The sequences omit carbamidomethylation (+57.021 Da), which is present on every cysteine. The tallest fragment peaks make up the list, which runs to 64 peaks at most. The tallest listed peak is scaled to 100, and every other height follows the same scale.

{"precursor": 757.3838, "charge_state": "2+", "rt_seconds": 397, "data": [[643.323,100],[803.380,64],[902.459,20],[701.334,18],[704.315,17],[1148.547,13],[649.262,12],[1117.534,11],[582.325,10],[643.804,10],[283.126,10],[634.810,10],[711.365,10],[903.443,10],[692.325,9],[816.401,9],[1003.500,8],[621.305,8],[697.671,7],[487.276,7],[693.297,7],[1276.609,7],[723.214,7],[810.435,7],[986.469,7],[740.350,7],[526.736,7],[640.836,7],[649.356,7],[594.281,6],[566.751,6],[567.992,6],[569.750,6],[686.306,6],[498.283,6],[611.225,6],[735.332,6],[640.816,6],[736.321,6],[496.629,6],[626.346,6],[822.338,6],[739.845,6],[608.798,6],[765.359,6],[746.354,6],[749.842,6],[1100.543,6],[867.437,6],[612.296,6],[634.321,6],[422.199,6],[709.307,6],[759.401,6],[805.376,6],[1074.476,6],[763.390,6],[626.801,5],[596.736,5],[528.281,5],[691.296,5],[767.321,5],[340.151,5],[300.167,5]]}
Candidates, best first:
1. IDPANTVVQNDAEK - 0.90
Modified residues: none
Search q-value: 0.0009
Protein: Dynein axonemal assembly factor 4 (Dnaaf4, Q8R368)
Location: 393-406
Protein's organism: Mus musculus
Measured neutral mass: 1512.753 Da
Peak annotations: {"704.315": "y(6)", "803.380": "y(7)", "902.459": "y(8)", "1003.500": "y(9)", "1117.534": "y(10)", "643.323": "y(12)²⁺", "612.296": "b(6)", "711.365": "b(7)", "810.435": "b(8)", "686.306": "y(6)-H2O", "986.469": "y(9)-NH3", "1100.543": "y(10)-NH3", "634.321": "y(12)-H2O²⁺", "634.810": "y(12)-NH3²⁺", "692.325": "y(13)-NH3²⁺", "594.281": "b(6)-H2O", "582.325": "int. PANTVV"}

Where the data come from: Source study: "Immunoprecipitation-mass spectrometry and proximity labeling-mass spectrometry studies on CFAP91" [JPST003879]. The biological material was derived from Mus musculus. The study asks which proteins interact with or lie close to the radial spoke 3 protein CFAP91 in mouse testis and sperm. Testis lysates from wild-type mice and from Cfap91 knockout mice rescued with a CFAP91-BioID2-3xFLAG transgene were immunoprecipitated with anti-FLAG. Sperm from the same genotypes were biotin-labelled and streptavidin pull-downs were analysed by LC-MS/MS. Recorded for this sample: method: nanoLC-MS/MS, timsTOF Pro. Peptides were produced with trypsin as the protease.